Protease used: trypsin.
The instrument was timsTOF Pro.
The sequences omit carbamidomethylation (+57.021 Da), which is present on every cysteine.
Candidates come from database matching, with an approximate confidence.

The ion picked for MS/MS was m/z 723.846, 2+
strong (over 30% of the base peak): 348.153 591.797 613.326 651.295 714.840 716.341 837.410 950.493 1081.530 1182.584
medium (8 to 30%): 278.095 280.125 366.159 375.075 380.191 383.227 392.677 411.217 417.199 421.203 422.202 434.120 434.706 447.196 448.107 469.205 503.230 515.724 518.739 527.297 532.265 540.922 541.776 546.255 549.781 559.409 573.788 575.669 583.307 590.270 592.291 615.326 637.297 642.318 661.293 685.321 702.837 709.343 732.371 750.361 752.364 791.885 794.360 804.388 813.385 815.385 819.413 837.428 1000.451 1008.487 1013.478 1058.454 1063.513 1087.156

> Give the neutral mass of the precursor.
1445.677 Da, from (m/z − 1.00728) × 2.

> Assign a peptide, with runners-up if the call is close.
{"YTTMLSHSHLEK": "99%"}

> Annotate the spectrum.
591.797 (y10 2+), 613.326 (y5), 950.493 (y8), 1081.530 (y9), 348.153 (b3-H2O), 1182.584 (y10), 714.840 (precursor-H2O 2+), 1058.454 (b9), 642.318 (y11 2+), 819.413 (y7-H2O), 1063.513 (y9-H2O), 837.428 (y7), 732.371 (y6-H2O), 366.159 (b3), 532.265 (y9-H2O 2+), 380.191 (internal HLE)